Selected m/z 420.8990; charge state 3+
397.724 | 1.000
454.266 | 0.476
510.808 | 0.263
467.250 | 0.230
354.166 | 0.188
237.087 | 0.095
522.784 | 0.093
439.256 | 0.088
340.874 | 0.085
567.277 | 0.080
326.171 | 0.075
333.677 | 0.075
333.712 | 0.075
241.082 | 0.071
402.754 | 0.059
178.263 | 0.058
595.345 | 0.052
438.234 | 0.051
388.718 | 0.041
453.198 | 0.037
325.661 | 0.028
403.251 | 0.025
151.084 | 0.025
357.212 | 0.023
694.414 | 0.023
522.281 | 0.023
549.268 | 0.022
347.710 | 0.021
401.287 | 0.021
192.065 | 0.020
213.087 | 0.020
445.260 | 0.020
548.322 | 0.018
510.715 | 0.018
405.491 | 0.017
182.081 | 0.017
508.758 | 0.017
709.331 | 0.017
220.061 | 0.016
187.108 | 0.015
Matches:
- (-17.03)-QELIKVEQKY (prob. 50%)
- (-17.03)-QELIKEVQKY (prob. 20%)
The peaks leave doubt about the order of one residue pair.
Peak identities, assuming the first:
y1 182.081
a2 213.087
b2 241.082
a3 326.171
y5++ 333.677
y8+++ 340.874
b6++ 347.710
b3 354.166
int. KVE 357.212
y6-H2O++ 388.718
y6++ 397.724
y3 438.234
a4 439.256
y7-H2O++ 445.260
y7++ 454.266
b4 467.250
y8++ 510.808
y4-H2O 549.268
y4 567.277
b5 595.345
b6 694.414

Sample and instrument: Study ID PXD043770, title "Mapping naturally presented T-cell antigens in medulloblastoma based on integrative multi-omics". Sample from Homo sapiens. Recorded for this sample: material: brain tumor tissue; clinical group: medulloblastoma; extract: HLA class I immunoprecipitation (W6/32). Sample preparation did not include digestion with a protease. MS/MS on Orbitrap Fusion Lumos, fragmentation by CID.